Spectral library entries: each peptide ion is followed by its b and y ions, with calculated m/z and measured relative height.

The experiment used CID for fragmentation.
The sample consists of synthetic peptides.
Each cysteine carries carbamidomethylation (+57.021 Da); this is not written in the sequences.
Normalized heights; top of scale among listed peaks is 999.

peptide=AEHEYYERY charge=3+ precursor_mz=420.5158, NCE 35
-----
467.188 (999) [b4]
467.225 (999) [y3]
630.252 (588) [b5]
630.288 (588) [y4]
315.630 (424) [b5^2]
315.648 (424) [y4^2]
397.161 (281) [b6^2]
397.179 (281) [y5^2]
530.230 (226) [y7^2]
201.087 (223) [b2]
338.146 (199) [b3]
338.182 (199) [y2]
539.733 (191) [b8^2]
594.751 (165) [y8^2]
182.081 (138) [y1]
461.682 (42) [b7^2]
461.701 (42) [y6^2]
793.315 (29) [b6]
793.352 (29) [y5]
234.098 (19) [b4^2]
234.116 (19) [y3^2]
922.358 (3) [b7]
922.394 (3) [y6]
169.577 (1) [b3^2]
169.595 (1) [y2^2]
-----

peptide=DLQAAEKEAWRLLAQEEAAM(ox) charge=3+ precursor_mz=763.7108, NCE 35
-----
1062.540 (999) [b19^2]
1027.021 (597) [b18^2]
991.477 (362) [y9]
991.503 (362) [b17^2]
862.460 (177) [b15^2]
926.981 (160) [b16^2]
798.431 (130) [b14^2]
649.828 (80) [b11^2]
694.271 (73) [y6]
706.370 (51) [b12^2]
628.294 (42) [b6]
237.090 (36) [y2]
566.213 (33) [y5]
702.851 (30) [y12^2]
966.978 (28) [y17^2]
667.332 (28) [y11^2]
308.127 (27) [y3]
1031.007 (25) [y18^2]
437.170 (24) [y4]
499.251 (22) [b5]
357.177 (18) [b3]
931.459 (17) [y16^2]
895.941 (16) [y15^2]
756.389 (16) [b7]
428.214 (16) [b4]
574.292 (15) [y10^2]
878.392 (12) [y8]
885.431 (12) [b8]
1298.649 (7) [b11]
831.419 (6) [y14^2]
1411.733 (6) [b12]
1142.548 (6) [b10]
229.118 (5) [b2]
443.219 (4) [b8^2]
1147.578 (4) [y10]
1087.549 (2) [y19^2]
767.372 (2) [y13^2]
1595.854 (1) [b14]
1524.817 (1) [b13]
-----

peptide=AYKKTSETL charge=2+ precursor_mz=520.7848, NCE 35
-----
806.462 (999) [y7]
678.367 (802) [y6]
403.735 (773) [y7^2]
485.266 (634) [y8^2]
808.420 (583) [b7]
455.237 (572) [b8^2]
233.150 (407) [y2]
679.377 (261) [b6]
235.108 (247) [b2]
592.345 (153) [b5]
491.298 (136) [b4]
404.714 (70) [b7^2]
550.272 (68) [y5]
909.468 (67) [b8]
363.203 (64) [b3]
449.224 (34) [y4]
362.192 (27) [y3]
969.525 (17) [y8]
340.192 (10) [b6^2]
296.676 (7) [b5^2]
246.152 (4) [b4^2]
-----

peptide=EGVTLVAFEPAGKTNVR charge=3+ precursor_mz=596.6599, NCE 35
-----
644.854 (999) [y12^2]
421.746 (281) [y8^2]
559.801 (196) [y10^2]
751.920 (180) [y14^2]
701.396 (169) [y13^2]
842.484 (106) [y8]
486.267 (85) [y9^2]
489.278 (50) [y4]
674.394 (28) [y6]
801.454 (19) [y15^2]
500.271 (18) [b5]
745.432 (12) [y7]
670.377 (11) [b7]
337.701 (10) [y6^2]
971.527 (9) [y9]
286.140 (8) [b3]
617.373 (8) [y5]
829.965 (6) [y16^2]
388.230 (6) [y3]
373.219 (5) [y7^2]
187.071 (4) [b2]
817.445 (4) [b8]
387.187 (4) [b4]
807.430 (3) [b16^2]
946.488 (3) [b9]
757.896 (2) [b15^2]
309.190 (2) [y5^2]
700.875 (2) [b14^2]
175.119 (2) [y1]
245.143 (2) [y4^2]
274.187 (1) [y2]
650.351 (1) [b13^2]
1043.541 (1) [b10]
599.340 (1) [b6]
1299.694 (1) [b13]
1189.632 (1) [y11]
1114.578 (1) [b11]
1171.599 (1) [b12]
1118.595 (1) [y10]
-----

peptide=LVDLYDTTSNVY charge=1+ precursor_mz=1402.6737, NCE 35
-----
1221.600 (999) [b11]
1122.531 (206) [b10]
921.456 (141) [b8]
1008.488 (134) [b9]
820.409 (101) [b7]
719.361 (81) [b6]
799.347 (47) [y7]
583.272 (45) [y5]
962.410 (43) [y8]
604.334 (39) [b5]
684.320 (38) [y6]
1075.494 (21) [y9]
441.271 (21) [b4]
482.225 (16) [y4]
1190.521 (9) [y10]
395.193 (1) [y3]
1289.590 (1) [y11]
-----

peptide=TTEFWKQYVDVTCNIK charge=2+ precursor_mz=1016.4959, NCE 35
-----
1111.545 (999) [y9]
1239.604 (958) [y10]
734.387 (829) [y6]
849.413 (746) [y7]
1367.699 (679) [y11]
948.482 (631) [y8]
1298.605 (527) [b10]
850.927 (524) [y13^2]
921.446 (508) [b7]
635.318 (445) [y5]
1183.578 (382) [b9]
1397.674 (316) [b11]
943.443 (286) [b15^2]
1084.510 (250) [b8]
915.448 (245) [y14^2]
665.293 (240) [b5]
1553.778 (209) [y12]
777.393 (171) [y12^2]
534.270 (156) [y4]
684.353 (145) [y11^2]
793.388 (100) [b6]
479.214 (95) [b4]
1498.721 (90) [b12]
965.972 (79) [y15^2]
374.240 (71) [y3]
620.306 (63) [y10^2]
1658.752 (56) [b13]
886.901 (54) [b14^2]
1772.795 (44) [b14]
1885.879 (42) [b15]
699.340 (40) [b11^2]
1700.846 (28) [y13]
749.864 (28) [b12^2]
332.145 (27) [b3]
649.806 (25) [b10^2]
592.293 (21) [b9^2]
829.880 (16) [b13^2]
556.276 (12) [y9^2]
1829.889 (10) [y14]
-----

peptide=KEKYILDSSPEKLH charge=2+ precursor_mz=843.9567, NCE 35
-----
775.471 (999) [b6]
797.415 (826) [y7]
890.498 (819) [b7]
766.422 (770) [b13^2]
1025.526 (491) [y9]
715.388 (410) [y12^2]
912.442 (390) [y8]
1531.837 (362) [b13]
623.351 (318) [y5]
1064.562 (269) [b9]
1138.610 (258) [y10]
779.909 (253) [y13^2]
662.387 (246) [b5]
710.383 (237) [y6]
1301.674 (214) [y11]
1418.753 (190) [b12]
1290.658 (152) [b11]
977.530 (138) [b8]
386.240 (137) [b3]
397.256 (102) [y3]
709.880 (88) [b12^2]
269.161 (79) [y2]
549.303 (52) [b4]
1429.769 (42) [y12]
258.145 (38) [b2]
651.340 (37) [y11^2]
1161.615 (32) [b10]
513.267 (15) [y9^2]
1558.811 (12) [y13]
526.298 (12) [y4]
399.211 (11) [y7^2]
581.311 (6) [b10^2]
489.269 (5) [b8^2]
-----

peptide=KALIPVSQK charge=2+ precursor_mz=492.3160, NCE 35
-----
558.325 (999) [y5]
855.530 (771) [y8]
426.307 (448) [b4]
784.493 (417) [y7]
671.409 (197) [y6]
837.519 (85) [b8]
362.203 (62) [y3]
313.223 (61) [b3]
622.429 (53) [b6]
200.139 (42) [b2]
709.461 (34) [b7]
523.360 (20) [b5]
461.272 (16) [y4]
275.171 (11) [y2]
147.113 (9) [y1]
336.208 (6) [y6^2]
279.666 (4) [y5^2]
428.269 (3) [y8^2]
355.234 (2) [b7^2]
262.184 (2) [b5^2]
419.263 (1) [b8^2]
311.718 (1) [b6^2]
-----

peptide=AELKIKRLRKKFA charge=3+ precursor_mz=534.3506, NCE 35
-----
700.982 (999) [y11^2]
644.440 (800) [y10^2]
580.393 (492) [y9^2]
682.964 (280) [b11^2]
683.445 (280) [b6]
765.504 (239) [y12^2]
201.087 (114) [b2]
493.313 (113) [y4]
523.851 (102) [y8^2]
756.498 (59) [b12^2]
618.917 (57) [b10^2]
237.123 (44) [y2]
442.266 (37) [b4]
459.803 (36) [y7^2]
476.819 (31) [b8^2]
555.350 (27) [b5]
365.218 (27) [y3]
762.498 (25) [y6]
420.277 (22) [b7^2]
314.171 (16) [b3]
649.414 (16) [y5]
554.869 (13) [b9^2]
247.160 (7) [y4^2]
325.211 (7) [y5^2]
839.546 (6) [b7]
342.226 (5) [b6^2]
183.113 (5) [y3^2]
278.179 (4) [b5^2]
918.600 (2) [y7]
952.630 (1) [b8]
1108.731 (1) [b9]
1159.779 (1) [y9]
-----

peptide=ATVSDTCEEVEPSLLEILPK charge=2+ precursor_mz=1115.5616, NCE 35
-----
1009.629 (999) [y9]
1138.672 (528) [y10]
1221.494 (285) [b11]
1237.740 (153) [y11]
1092.451 (140) [b10]
1986.958 (113) [b18]
1366.783 (99) [y12]
1873.874 (79) [b17]
599.376 (68) [y5]
1495.825 (68) [y13]
712.460 (67) [y6]
1631.747 (51) [b15]
993.383 (49) [b9]
1655.856 (43) [y14]
1518.663 (39) [b14]
357.250 (35) [y3]
1760.789 (25) [b16]
1756.904 (25) [y15]
825.544 (24) [y7]
912.576 (22) [y8]
1871.931 (19) [y16]
864.340 (19) [b8]
470.334 (15) [y4]
828.432 (14) [y14^2]
1405.579 (14) [b13]
1080.043 (13) [y19^2]
979.985 (13) [y17^2]
735.298 (11) [b7]
474.219 (10) [b5]
575.267 (9) [b6]
748.416 (9) [y13^2]
1318.547 (6) [b12]
878.956 (5) [y15^2]
359.193 (5) [b4]
936.469 (2) [y16^2]
619.374 (2) [y11^2]
-----